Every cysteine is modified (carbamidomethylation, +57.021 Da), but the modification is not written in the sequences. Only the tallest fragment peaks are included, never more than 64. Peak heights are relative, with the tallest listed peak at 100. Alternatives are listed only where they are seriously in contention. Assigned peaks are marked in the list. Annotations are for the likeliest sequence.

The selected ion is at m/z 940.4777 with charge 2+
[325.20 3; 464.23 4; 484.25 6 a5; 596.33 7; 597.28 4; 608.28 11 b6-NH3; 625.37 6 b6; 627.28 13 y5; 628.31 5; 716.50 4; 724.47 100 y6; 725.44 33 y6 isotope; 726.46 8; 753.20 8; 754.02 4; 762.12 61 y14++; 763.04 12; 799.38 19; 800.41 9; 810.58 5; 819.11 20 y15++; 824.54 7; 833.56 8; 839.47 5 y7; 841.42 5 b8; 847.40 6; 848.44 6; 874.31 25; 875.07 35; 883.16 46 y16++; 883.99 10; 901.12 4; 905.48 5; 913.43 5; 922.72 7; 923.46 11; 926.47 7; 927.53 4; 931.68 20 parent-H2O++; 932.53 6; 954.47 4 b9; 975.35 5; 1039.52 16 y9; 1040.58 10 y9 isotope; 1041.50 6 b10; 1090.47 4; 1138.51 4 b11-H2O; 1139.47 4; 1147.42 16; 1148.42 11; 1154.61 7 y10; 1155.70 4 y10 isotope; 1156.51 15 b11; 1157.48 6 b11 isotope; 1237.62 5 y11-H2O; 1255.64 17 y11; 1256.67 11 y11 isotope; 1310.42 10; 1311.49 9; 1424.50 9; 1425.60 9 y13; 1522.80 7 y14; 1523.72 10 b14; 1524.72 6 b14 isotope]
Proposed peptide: DQNPGITDLSDPNRPLK
Reliability: 0.99
Theoretical neutral mass: 1878.9436 Da
Precursor error: -1.4 ppm
Residues whose order the peaks leave open: G5-I6, N13-R14, P15-K17

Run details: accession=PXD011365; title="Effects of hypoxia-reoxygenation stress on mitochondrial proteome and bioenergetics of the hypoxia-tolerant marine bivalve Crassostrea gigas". Sample organism: Magallana gigas. Conditions of this sample: material: gill mitochondria; extract: phosphoprotein-enriched mitochondrial proteins. The protein sample was treated with trypsin for digestion. Low-resolution MS/MS; allow 0.5 m/z on fragment masses.